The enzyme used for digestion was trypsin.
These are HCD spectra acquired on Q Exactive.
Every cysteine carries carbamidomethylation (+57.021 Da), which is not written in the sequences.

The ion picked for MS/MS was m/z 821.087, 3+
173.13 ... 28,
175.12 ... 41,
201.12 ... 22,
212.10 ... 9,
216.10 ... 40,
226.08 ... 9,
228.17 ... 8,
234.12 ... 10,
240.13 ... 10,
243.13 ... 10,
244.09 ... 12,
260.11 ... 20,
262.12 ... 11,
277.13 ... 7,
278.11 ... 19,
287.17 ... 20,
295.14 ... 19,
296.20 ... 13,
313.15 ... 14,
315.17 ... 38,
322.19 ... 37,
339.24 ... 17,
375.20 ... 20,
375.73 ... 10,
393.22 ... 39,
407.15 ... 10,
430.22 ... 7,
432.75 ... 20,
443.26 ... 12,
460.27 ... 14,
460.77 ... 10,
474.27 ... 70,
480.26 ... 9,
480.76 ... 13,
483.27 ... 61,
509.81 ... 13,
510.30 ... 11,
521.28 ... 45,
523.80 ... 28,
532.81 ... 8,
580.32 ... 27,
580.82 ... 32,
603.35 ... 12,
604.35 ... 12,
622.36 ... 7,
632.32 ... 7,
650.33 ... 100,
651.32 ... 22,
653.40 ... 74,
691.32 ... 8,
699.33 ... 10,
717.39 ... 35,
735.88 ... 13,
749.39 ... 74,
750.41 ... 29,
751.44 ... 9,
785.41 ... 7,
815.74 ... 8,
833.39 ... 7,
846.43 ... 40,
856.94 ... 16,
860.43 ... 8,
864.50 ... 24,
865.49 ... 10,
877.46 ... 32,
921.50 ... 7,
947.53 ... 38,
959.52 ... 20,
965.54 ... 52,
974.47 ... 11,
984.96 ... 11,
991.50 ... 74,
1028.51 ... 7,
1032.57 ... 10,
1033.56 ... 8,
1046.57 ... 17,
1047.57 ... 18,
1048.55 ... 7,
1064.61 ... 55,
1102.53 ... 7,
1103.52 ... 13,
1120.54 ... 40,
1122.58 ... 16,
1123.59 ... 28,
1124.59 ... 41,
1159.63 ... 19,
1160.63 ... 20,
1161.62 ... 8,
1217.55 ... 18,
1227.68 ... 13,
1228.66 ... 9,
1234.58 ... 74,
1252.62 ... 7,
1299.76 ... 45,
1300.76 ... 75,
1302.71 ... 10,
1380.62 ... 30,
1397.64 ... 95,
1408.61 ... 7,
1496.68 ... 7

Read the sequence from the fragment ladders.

The neutral mass of the precursor (m/z 821.087, 3+) is 2460.239 Da.

In the y series, reading runs from the C-terminus and begins at water plus a proton (19.018):
y1 175.12: +156.10 = R
y2 322.19: +147.07 = F
y3 393.22: +71.03 = A
y4 521.28: +128.06 = Q
y5 650.33: +129.05 = E
y6 749.39: +99.06 = V
y7 877.46: +128.07 = Q
y8 991.50: +114.04 = N
y9 1120.54: +129.04 = E
y10 1234.58: +114.04 = N
y11 1397.64: +163.06 = Y
From the last y ion up to MH+: 1063.61 = a stretch of undetermined residues

b ladder as read from the N-terminus, with a proton (1.007) as the base:
b 216.10: +215.09 = possibly N + T, or Q + S (order not shown)
b 315.17: +99.07 = V
b 443.26: +128.09 = K
b 653.40: +210.14 = possibly L/I + P (order not shown)
b 965.54: +312.14 = a stretch of undetermined residues
b 1064.61: +99.07 = V
b 1227.68: +163.07 = Y

So far the sequence reads {215.09}VK{210.14}{312.14}VYNENQVEQAFR, with masses in place of the unread parts.

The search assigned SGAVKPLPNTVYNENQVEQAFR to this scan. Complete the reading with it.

- SGA: calculated 215.091, observed 215.09
- PL: calculated 210.137, observed 210.14
- PNT: calculated 312.143, observed 312.14
Calculated mass 2460.240 Da; observed 2460.239 Da.

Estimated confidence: 0.99
Ions assigned: int. TV-CO at 173.13 | y1 at 175.12 | int. TV at 201.12 | int. PN at 212.10 | b3 at 216.10 | int. NE-H2O at 226.08 | int. VK at 228.17 | int. NE at 244.09 | int. YN at 278.11 | a4 at 287.17 | int. PNT-H2O at 295.14 | int. PNT at 313.15 | b4 at 315.17 | y2 at 322.19 | int. KPL at 339.24 | y6^2 at 375.20 | b8^2 at 375.73 | y3 at 393.22 | int. YNE at 407.15 | y7-H2O^2 at 430.22 | b9^2 at 432.75 | b5 at 443.26 | b10-H2O^2 at 474.27 | b10^2 at 483.27 | y4 at 521.28 | b11-H2O^2 at 523.80 | b11^2 at 532.81 | int. PLPNTV at 622.36 | y5-H2O at 632.32 | y5 at 650.33 | b7 at 653.40 | y11^2 at 699.33 | b14^2 at 735.88 | y6 at 749.39 | b16^2 at 856.94 | y7-NH3 at 860.43 | y7 at 877.46 | b10-H2O at 947.53 | b10 at 965.54 | y8-NH3 at 974.47 | y8 at 991.50 | b11 at 1064.61 | y9-H2O at 1102.53 | y9-NH3 at 1103.52 | y9 at 1120.54 | y19^2 at 1123.59 | y10-NH3 at 1217.55 | b12 at 1227.68 | y10 at 1234.58 | y11-NH3 at 1380.62 | y11 at 1397.64